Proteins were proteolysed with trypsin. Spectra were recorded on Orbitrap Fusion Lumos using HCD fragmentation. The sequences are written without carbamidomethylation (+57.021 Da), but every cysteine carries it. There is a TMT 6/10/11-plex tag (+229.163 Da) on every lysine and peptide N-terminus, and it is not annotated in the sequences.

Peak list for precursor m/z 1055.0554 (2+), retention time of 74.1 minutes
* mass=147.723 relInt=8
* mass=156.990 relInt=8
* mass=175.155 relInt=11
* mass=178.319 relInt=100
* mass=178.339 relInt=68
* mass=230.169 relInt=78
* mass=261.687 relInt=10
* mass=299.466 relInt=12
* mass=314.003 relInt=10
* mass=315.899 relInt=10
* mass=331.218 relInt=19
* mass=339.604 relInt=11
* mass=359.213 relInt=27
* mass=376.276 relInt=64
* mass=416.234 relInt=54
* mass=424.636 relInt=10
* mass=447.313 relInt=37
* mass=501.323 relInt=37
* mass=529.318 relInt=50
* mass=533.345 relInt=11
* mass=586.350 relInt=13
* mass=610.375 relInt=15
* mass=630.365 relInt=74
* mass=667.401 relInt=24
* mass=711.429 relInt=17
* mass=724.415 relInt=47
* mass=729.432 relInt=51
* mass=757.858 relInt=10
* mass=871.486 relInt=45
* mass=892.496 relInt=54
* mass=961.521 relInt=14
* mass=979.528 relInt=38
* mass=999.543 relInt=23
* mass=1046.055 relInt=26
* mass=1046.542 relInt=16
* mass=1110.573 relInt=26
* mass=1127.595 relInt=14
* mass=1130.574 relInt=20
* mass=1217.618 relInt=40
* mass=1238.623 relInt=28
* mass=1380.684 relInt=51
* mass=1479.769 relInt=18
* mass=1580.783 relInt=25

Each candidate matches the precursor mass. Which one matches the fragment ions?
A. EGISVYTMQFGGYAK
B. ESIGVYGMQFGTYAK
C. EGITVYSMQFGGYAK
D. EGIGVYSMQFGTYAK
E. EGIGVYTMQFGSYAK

Pick C, EGITVYSMQFGGYAK.

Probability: 99%
Assignments: {"376.276": "y_1", "447.313": "y_2", "610.375": "y_3", "667.401": "y_4", "724.415": "y_5", "871.486": "y_6", "999.543": "y_7", "1130.574": "y_8", "1217.618": "y_9", "1380.684": "y_10", "1580.783": "y_12", "359.213": "b_1", "416.234": "b_2", "529.318": "b_3", "630.365": "b_4", "729.432": "b_5", "892.496": "b_6", "979.528": "b_7", "1110.573": "b_8", "1238.623": "b_9", "711.429": "b_5-H2O", "961.521": "b_7-H2O", "331.218": "a_1", "501.323": "a_3", "1046.055": "parent-H2O^2", "1046.542": "parent-NH3^2", "230.169": "whole tag"}